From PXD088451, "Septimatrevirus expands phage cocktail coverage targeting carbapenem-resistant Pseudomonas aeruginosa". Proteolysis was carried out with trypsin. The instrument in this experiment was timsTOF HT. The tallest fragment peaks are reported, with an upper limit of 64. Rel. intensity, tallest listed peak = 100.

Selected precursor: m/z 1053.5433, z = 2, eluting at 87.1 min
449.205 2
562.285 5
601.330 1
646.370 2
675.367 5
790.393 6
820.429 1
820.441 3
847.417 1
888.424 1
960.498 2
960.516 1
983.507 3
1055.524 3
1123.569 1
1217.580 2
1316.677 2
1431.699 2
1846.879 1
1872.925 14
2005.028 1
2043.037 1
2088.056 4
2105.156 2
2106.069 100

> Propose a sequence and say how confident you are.
  TPSYLIDGLYYSSSDLALK - very strong, 99%

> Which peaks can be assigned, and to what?
y6 = 646.370, y8 = 820.441, y9 = 983.507, y12 = 1316.677, y13 = 1431.699, y18 = 2005.028, b4 = 449.205, b5 = 562.285, b6 = 675.367, b7 = 790.393, b8 = 847.417, b9 = 960.498, b10 = 1123.569, b17 = 1846.879, y15-18^2 = 820.429, p = 2106.069